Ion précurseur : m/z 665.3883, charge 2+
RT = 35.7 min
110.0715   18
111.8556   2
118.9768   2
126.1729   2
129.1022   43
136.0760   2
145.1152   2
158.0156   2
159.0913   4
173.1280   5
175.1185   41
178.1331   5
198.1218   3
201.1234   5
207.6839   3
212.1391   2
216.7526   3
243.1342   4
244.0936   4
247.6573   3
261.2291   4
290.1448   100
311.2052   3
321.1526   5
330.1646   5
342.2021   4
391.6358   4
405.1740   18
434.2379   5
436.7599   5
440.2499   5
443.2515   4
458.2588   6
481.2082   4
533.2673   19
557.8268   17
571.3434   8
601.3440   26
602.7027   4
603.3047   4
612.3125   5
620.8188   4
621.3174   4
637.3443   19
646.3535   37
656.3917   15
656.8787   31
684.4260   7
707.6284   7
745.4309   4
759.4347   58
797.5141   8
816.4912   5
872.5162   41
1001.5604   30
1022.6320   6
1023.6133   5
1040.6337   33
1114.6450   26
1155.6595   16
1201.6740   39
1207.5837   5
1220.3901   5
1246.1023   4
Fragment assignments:
173.1280: int. SL-CO
175.1185: y1
198.1218: b2-H2O
201.1234: int. SL
243.1342: int. LE
290.1448: y2
311.2052: b3-H2O
330.1646: int. SLE
405.1740: y3
436.7599: y7 2+
440.2499: b4-H2O
443.2515: int. SLEI
458.2588: b4
533.2673: y4
557.8268: y9 2+
571.3434: b5
601.3440: y10 2+
646.3535: y5
656.3917: p-H2O 2+
656.8787: p-NH3 2+
684.4260: b6
759.4347: y6
797.5141: b7
872.5162: y7
1001.5604: y8
1022.6320: b9-H2O
1023.6133: b9-NH3
1040.6337: b9
1114.6450: y9
1155.6595: b10
1201.6740: y10
ID: KSLEILLKDDR (prob. 99%)
PTMs: none; Chemical formula: C58H104N16O19; Calculated mass: 1328.7664 Da; Error: -3.2 ppm; Matched intensity: 77%; Cleavages seen: 10 of 10; From protein: TBC1 domain family member 7 (TBC1D7, Q9P0N9); Residues: 26-36; Precursor neutral mass: 1328.762 Da; Residues the ladder does not order: none

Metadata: The sample analysed here came from Homo sapiens. The peptides result from digestion with trypsin. Fragmented using HCD.